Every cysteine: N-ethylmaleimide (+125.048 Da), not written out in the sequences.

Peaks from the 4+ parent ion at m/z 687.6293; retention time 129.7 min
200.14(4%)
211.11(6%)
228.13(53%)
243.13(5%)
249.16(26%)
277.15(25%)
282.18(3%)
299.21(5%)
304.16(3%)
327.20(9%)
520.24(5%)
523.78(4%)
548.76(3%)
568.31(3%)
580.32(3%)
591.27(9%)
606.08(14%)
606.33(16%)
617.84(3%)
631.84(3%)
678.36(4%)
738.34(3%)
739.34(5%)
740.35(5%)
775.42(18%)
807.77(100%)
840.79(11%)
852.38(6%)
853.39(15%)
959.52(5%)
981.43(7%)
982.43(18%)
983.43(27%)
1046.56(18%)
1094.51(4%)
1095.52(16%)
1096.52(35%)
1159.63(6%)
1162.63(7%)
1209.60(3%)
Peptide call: INVPPQQVQKDEIVISGEKDAVAAAK
Assignment confidence: tentative
Annotation:
200.14: a2
211.11: b2-NH3
228.13: b2
243.13: internal-EI
299.21: a3
327.20: b3
523.78: y11²⁺
580.32: y12²⁺
606.08: y23⁴⁺
606.33: y23⁴⁺ iso1
775.42: y22³⁺
807.77: y23³⁺
840.79: y24³⁺
959.52: y10
1046.56: y11
1159.63: y12
1162.63: y22²⁺

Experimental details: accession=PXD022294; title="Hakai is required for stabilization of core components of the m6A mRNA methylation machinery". The sample under study is from Drosophila melanogaster. Digestion: trypsin. MS2 spectra: HCD, acquired on Q Exactive Plus.